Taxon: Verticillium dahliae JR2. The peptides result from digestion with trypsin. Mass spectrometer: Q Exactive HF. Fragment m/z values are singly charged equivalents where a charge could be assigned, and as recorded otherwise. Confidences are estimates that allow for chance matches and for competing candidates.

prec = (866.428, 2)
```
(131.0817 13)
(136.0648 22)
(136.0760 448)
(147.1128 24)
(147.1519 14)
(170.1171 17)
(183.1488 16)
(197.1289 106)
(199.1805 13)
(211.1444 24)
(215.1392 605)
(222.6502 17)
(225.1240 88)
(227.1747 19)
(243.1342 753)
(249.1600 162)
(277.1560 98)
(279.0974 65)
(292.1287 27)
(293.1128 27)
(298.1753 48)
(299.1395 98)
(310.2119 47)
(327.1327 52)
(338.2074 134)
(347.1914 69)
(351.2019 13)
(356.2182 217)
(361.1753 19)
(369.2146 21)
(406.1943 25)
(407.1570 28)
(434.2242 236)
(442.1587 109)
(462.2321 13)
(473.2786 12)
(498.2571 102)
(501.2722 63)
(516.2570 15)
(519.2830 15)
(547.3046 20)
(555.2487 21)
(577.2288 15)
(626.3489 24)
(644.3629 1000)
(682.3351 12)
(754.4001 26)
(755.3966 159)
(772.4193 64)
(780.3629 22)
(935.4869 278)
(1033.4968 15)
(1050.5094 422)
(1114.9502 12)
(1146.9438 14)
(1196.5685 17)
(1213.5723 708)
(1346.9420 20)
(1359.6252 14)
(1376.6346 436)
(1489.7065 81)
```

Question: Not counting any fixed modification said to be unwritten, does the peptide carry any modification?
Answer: No, none.

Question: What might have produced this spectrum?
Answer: ELLYYDYQPLSAEK (prob. 99%)

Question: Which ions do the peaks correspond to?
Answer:
136.08	immonium Y
147.11	y1
183.15	internal PL-CO
199.18	internal LL-CO
211.14	internal PL
215.14	a2
225.12	b2-H2O
227.17	internal LL
243.13	b2
249.16	internal LY-CO
277.16	internal LY
279.10	internal YD
292.13	internal YQ
298.18	internal PLS
299.14	internal YY-CO
327.13	internal YY
338.21	b3-H2O
347.19	y3
356.22	b3
369.21	internal PLSA
407.16	internal DYQ
434.22	y4
442.16	internal YYD
498.26	internal PLSAE
501.27	b4-H2O
519.28	b4
547.30	y5
555.25	internal LYYD
626.35	y6-H2O
644.36	y6
682.34	b5
754.40	y7-H2O
755.40	y7-NH3
772.42	y7
935.49	y8
1050.51	y9
1213.57	y10
1359.63	y11-NH3
1376.63	y11
1489.71	y12

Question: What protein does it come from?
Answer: Formate dehydrogenase (BJF96_g1329, A0AA44WQ41), residues 191 to 204 (not unique: other genes encoding it, 1).

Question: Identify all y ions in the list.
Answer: y1, y3, y4, y5, y6, y7, y8, y9, y10, y11 and y12.

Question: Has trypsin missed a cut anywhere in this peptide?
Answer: No.

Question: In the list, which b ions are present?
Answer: b2, b3, b4 and b5.